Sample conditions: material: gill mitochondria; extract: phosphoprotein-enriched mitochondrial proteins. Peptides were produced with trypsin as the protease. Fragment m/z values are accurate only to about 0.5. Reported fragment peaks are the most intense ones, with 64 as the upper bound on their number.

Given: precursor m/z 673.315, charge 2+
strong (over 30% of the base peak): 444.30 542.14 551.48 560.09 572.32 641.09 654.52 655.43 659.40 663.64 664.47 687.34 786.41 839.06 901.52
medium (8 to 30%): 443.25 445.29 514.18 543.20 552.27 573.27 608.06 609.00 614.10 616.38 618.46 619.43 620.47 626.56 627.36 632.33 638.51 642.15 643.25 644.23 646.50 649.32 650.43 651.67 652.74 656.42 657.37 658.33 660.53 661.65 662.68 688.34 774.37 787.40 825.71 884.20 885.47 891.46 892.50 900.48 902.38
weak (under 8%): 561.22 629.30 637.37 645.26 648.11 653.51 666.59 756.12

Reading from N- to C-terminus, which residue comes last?
R, that is, arginine.

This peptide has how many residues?
The peptide has 12 residues.

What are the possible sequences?
EDTDVVDQPTAR (0.99)

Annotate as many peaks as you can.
{"786.41": "y7", "687.34": "y6", "444.30": "y4", "664.47": "p-H2O^2", "560.09": "b5", "659.40": "b6", "551.48": "y10^2", "572.32": "y5", "787.40": "y7+i", "885.47": "y8", "443.25": "y8^2 or b4-H2O", "688.34": "y6+i", "774.37": "b7", "445.29": "y4+i", "573.27": "y5+i", "561.22": "b5+i"}

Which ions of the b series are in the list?
b5, b6 and b7.

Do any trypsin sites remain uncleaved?
Zero.

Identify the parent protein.
Basigin (CGI_10013707, K1Q7U7), residues 686 to 697; the same sequence is also encoded elsewhere (other genes: 2).

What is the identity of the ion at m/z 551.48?
m/z 551.48 is assigned as y10^2, that is, the last 10 residues (TDVVDQPTAR), charge 2+.